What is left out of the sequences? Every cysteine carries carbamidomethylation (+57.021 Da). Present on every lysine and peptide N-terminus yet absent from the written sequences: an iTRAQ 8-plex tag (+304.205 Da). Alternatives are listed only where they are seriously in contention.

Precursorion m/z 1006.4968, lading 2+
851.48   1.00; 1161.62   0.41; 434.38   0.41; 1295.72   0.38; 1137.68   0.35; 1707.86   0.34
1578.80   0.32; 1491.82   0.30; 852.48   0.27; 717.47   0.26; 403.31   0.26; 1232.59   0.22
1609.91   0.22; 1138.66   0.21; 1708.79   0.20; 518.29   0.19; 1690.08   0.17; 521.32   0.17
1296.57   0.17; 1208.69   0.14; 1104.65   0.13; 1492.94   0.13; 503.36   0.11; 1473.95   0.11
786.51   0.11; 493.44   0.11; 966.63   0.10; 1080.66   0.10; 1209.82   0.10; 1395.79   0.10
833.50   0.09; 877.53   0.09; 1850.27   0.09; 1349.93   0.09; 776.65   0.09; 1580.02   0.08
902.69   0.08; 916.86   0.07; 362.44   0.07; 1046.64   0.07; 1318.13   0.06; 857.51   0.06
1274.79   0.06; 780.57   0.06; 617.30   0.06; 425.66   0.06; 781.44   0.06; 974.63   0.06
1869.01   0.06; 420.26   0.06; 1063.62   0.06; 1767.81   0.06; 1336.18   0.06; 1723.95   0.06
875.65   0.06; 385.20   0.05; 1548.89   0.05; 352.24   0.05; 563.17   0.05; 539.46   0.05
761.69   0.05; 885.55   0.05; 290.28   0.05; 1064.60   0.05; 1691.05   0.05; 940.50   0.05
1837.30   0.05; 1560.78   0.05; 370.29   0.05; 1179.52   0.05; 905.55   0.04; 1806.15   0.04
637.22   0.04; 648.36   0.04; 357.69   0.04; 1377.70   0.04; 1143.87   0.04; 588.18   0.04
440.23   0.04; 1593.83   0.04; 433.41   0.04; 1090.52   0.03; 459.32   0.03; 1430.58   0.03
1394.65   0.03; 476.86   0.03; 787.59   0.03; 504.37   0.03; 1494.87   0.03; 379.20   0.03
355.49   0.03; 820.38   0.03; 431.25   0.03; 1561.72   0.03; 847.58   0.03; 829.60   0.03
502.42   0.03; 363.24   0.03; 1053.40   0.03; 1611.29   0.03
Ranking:
#1 ESPVSAGNDAYVDLDR (prob. 0.99)
Calculated mass: 2010.9801 Da; Precursor mass error: -0.5 ppm; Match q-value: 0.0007; Measured neutral mass: 2010.979 Da; Residues the ladder does not order: D15-R16
Matched peaks:
y7: 851.48
b9: 1161.62
b1: 434.38
y12: 1295.72
y10: 1137.68
y15: 1578.80
y14: 1491.82
y7 13C: 852.48
b4: 717.47
y3: 403.31
b10: 1232.59
b13: 1609.91
y10 13C: 1138.66
y4: 518.29
b2: 521.32
y12 13C: 1296.57
y11: 1208.69
y14 13C: 1492.94
b2-H2O: 503.36
b5-H2O: 786.51
a2: 493.44
y8: 966.63
y9: 1080.66
y11 13C: 1209.82
b11: 1395.79
y7-H2O: 833.50
a5: 776.65
b8: 1046.64
b6-H2O: 857.51
y6: 780.57
y5: 617.30
y9-NH3: 1063.62
b6: 875.65
y3-H2O: 385.20
y2: 290.28
y9-NH3 13C: 1064.60
y15-H2O: 1560.78
y12^2+: 648.36
y13: 1394.65
b5-H2O 13C: 787.59
b12: 1494.87
a6: 847.58

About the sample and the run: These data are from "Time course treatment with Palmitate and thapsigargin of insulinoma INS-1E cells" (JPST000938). Biological source: Rattus rattus. Sample conditions: material: INS-1E insulinoma cells; strain: INS-1E. Enzyme: trypsin. MS/MS on LTQ Orbitrap Velos, fragmentation by CID. Fragment m/z values are accurate only to about 0.5.